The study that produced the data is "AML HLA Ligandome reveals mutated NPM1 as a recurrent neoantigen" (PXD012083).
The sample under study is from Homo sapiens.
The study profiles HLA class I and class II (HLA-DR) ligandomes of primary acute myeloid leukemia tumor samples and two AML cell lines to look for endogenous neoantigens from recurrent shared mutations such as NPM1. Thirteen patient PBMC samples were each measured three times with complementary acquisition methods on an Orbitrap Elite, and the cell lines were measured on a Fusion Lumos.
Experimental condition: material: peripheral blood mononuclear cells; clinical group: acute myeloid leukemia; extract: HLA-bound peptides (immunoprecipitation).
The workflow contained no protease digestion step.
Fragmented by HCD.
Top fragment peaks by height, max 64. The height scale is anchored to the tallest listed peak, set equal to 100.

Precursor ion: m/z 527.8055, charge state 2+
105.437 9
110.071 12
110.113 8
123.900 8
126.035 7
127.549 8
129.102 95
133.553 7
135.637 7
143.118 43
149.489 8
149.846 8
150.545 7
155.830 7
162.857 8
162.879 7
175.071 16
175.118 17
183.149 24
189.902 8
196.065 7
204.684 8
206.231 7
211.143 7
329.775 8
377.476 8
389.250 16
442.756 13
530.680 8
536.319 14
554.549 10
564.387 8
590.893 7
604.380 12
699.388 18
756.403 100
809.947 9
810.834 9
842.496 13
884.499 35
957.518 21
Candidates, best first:
1. AVKGYFTLR [almost certain]
Precursor mass error: -0.6 ppm
Matched intensity: 39%
Backbone bonds with an ion: 6 of 8
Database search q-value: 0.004
Taxon: Homo sapiens
Fragment ions:
  756.403 y6
  143.118 a2
  884.499 y7
  699.388 y5
  175.118 y1
  389.250 y3
  536.319 y4
  442.756 y7(2+)